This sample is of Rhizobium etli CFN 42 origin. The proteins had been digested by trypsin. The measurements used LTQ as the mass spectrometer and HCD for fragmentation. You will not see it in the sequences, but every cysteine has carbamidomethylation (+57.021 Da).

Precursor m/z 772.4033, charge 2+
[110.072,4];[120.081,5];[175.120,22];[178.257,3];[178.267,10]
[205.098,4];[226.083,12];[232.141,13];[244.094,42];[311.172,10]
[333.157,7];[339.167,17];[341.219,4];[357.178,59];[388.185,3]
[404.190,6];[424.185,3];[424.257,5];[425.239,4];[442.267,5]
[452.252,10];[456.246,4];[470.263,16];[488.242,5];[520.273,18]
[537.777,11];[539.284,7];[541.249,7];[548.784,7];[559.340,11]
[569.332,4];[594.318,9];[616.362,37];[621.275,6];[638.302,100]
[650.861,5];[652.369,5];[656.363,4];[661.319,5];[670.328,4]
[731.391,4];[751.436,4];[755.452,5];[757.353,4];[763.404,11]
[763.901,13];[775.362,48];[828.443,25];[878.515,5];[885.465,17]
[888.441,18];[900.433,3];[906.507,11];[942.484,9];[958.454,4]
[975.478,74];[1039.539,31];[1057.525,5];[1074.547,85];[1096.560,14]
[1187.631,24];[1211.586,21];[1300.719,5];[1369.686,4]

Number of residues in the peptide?
Residues: 13.

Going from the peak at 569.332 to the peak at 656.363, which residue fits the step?
The gap is 87.031, which matches serine (S), residue mass 87.032.

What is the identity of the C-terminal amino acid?
Arginine, i.e. R.

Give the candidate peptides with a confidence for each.
ENLIVSLHPHNDR, 99%

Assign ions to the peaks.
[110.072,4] imm(H);[120.081,5] n/a;[175.120,22] y1;[178.257,3] n/a;[178.267,10] n/a
[205.098,4] n/a;[226.083,12] b2-H2O;[232.141,13] n/a;[244.094,42] b2;[311.172,10] n/a
[333.157,7] n/a;[339.167,17] b3-H2O;[341.219,4] int(NLI);[357.178,59] b3;[388.185,3] y6++
[404.190,6] y3;[424.185,3] n/a;[424.257,5] n/a;[425.239,4] n/a;[442.267,5] a4
[452.252,10] b4-H2O;[456.246,4] n/a;[470.263,16] b4;[488.242,5] y8++;[520.273,18] n/a
[537.777,11] y9++;[539.284,7] n/a;[541.249,7] y4;[548.784,7] n/a;[559.340,11] n/a
[569.332,4] b5;[594.318,9] y10++;[616.362,37] n/a;[621.275,6] y5-NH3;[638.302,100] y5
[650.861,5] y11++;[652.369,5] n/a;[656.363,4] b6;[661.319,5] n/a;[670.328,4] n/a
[731.391,4] n/a;[751.436,4] b7-H2O;[755.452,5] n/a;[757.353,4] y6-H2O;[763.404,11] prec-H2O++
[763.901,13] prec-H2O++ isotope;[775.362,48] y6;[828.443,25] n/a;[878.515,5] a8;[885.465,17] n/a
[888.441,18] y7;[900.433,3] n/a;[906.507,11] b8;[942.484,9] n/a;[958.454,4] y8-NH3
[975.478,74] y8;[1039.539,31] n/a;[1057.525,5] y9-NH3;[1074.547,85] y9;[1096.560,14] n/a
[1187.631,24] y10;[1211.586,21] n/a;[1300.719,5] y11;[1369.686,4] b12

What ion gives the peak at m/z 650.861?
You are looking at y11++ at m/z 650.861, which corresponds to the last 11 residues (LIVSLHPHNDR), charge 2+.